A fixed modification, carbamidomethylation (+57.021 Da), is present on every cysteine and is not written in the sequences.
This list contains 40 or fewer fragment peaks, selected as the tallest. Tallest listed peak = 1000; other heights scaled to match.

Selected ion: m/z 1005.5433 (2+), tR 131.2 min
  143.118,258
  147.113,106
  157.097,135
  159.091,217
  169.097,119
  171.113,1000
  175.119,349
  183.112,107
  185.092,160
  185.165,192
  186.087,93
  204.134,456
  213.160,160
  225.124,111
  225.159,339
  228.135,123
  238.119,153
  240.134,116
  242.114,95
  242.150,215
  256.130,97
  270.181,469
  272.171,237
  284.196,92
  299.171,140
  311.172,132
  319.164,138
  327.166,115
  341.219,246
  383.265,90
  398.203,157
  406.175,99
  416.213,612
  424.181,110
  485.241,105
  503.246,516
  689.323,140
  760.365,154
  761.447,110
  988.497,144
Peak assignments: a2 = 143.118, y1 = 147.113, internal-GV = 157.097, imm(W) = 159.091, b2 = 171.113, internal-PS = 185.092, internal-VL-CO = 185.165, internal-QG = 186.087, y2 = 204.134, internal-VL = 213.160, internal-GVA = 228.135, internal-PSA-H2O = 238.119, internal-GPS = 242.114, internal-LQ = 242.150, internal-PSA = 256.130, b3 = 270.181, internal-AVL = 284.196, internal-LQG = 299.171, y3 = 319.164, internal-PSAA = 327.166, internal-VLQ = 341.219, b4 = 383.265, y4-H2O = 398.203, y4 = 416.213, y5-H2O = 485.241, y5 = 503.246, y6 = 689.323, y7 = 760.365
Interpretation: VAVLQGPSAAVTGVAWSPDGK, 0.99
Mods: none | Calculated mass: 2009.0582 Da | Matched intensity: 77% | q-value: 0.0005 | Source protein: Nephrocystin 3-like N-terminal domain-containing protein (CHLRE_01g039500v5, A0A2K3E799) | Protein positions: 1443-1463 | Organism: Chlamydomonas reinhardtii

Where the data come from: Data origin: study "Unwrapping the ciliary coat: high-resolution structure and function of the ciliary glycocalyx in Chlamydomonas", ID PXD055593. Species sampled: Chlamydomonas reinhardtii. The study characterises the ciliary glycocalyx of Chlamydomonas reinhardtii, whose main component is the mucin-like glycoprotein FMG1B, using cryo-EM, cryo-ET and proteomics, and compares wild type with fmg1b and fmg1a-fmg1b mutants. The runs deposited here are in-source CID LC-MS/MS analyses of isolated cilia from the wild-type strain, used to identify N-glycosites of FMG1B. Recorded for this sample: strain: M32; genotype: wild type; material: isolated cilia. Digestion: trypsin. Fragmentation was carried out by HCD, with Q Exactive HF as the instrument.